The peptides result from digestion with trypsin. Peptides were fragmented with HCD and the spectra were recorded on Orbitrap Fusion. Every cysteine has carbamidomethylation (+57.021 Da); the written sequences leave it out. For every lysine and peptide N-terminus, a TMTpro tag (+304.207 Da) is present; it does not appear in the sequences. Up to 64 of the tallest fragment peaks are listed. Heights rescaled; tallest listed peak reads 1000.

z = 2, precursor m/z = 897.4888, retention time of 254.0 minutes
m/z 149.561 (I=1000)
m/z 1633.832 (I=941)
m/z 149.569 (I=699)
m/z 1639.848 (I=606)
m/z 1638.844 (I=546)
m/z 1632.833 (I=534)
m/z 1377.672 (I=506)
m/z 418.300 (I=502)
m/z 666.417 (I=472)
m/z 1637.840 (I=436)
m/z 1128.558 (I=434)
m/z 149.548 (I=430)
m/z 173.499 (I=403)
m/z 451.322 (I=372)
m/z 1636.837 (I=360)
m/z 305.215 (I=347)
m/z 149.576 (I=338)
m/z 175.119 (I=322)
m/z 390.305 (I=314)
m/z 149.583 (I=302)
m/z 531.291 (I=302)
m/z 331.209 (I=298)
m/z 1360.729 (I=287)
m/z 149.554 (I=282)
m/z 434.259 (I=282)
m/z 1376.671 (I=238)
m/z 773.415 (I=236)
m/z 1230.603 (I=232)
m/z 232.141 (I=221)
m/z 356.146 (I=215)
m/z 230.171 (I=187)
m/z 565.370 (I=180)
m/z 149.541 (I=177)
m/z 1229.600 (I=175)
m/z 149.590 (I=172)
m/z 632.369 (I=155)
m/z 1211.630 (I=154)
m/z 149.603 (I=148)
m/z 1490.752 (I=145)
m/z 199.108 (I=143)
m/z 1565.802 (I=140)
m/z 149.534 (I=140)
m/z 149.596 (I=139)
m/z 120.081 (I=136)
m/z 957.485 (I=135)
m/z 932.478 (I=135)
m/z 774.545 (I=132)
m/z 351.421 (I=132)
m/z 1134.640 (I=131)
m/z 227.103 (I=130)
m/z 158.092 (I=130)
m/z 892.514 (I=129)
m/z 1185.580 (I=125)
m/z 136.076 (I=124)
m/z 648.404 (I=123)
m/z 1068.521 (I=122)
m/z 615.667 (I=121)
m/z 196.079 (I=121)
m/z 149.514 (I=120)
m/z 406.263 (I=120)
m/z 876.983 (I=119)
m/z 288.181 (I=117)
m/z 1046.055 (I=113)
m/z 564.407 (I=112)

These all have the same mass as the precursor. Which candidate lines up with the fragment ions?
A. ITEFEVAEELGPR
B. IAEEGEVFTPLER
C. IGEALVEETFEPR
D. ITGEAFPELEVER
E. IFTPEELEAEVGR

The peptide is IFTPEELEAEVGR (E).

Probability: 99%
Fragment ions:
418.300 b1
666.417 b3
1128.558 y10
305.215 tag ion
175.119 y1
390.305 a1
531.291 y5
331.209 y3
1376.671 y12
773.415 y7
1230.603 y11 13C
232.141 y2
356.146 internal PEE
565.370 b2
1229.600 y11
120.081 immonium F
1134.640 b7
158.092 y1-NH3
892.514 b5
648.404 b3-H2O